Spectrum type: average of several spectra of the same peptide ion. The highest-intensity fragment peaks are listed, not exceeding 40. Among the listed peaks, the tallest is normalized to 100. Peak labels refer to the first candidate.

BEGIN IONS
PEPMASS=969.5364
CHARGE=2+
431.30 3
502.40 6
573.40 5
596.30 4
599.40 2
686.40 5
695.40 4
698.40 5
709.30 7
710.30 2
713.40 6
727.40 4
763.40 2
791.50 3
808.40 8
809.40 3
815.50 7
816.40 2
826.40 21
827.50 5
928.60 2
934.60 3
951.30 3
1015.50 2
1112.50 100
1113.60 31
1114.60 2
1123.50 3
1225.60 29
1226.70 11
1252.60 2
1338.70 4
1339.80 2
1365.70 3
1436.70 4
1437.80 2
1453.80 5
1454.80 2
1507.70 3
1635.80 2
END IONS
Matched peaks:
mz,ion
431.30,y3
502.40,y4
573.40,y5
686.40,y6
815.50,y7
928.60,y8
1015.50,y9
1112.50,y10
1225.60,y11
1338.70,y12
1453.80,y13
727.40,y13^2
791.50,y14^2
713.40,b7
826.40,b8
1123.50,b11
1252.60,b12
1365.70,b13
1507.70,b15
1635.80,b16
695.40,b7-18
808.40,b8-18
816.40,y7 isotope
827.50,b8 isotope
1113.60,y10 isotope
1226.70,y11 isotope
1339.80,y12 isotope
1454.80,y13 isotope
Rank 1: VSAVQDILPSLELAAQQR
Assignment confidence: confident, 99%
Alternatives: none found
PTMs: none | Calculated mass: 1937.0582 Da | Matched intensity: 88% | From protein: Heat shock protein 60, mitochondrial (hsp60, Q09864) | Residues: 258-275 | Organism: Schizosaccharomyces pombe | Residues whose order the peaks leave open: V1-V4, Q17-R18

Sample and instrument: The origin of the sample is Schizosaccharomyces pombe. Ions fragmented via CID. Fragment tolerance: 0.5 m/z.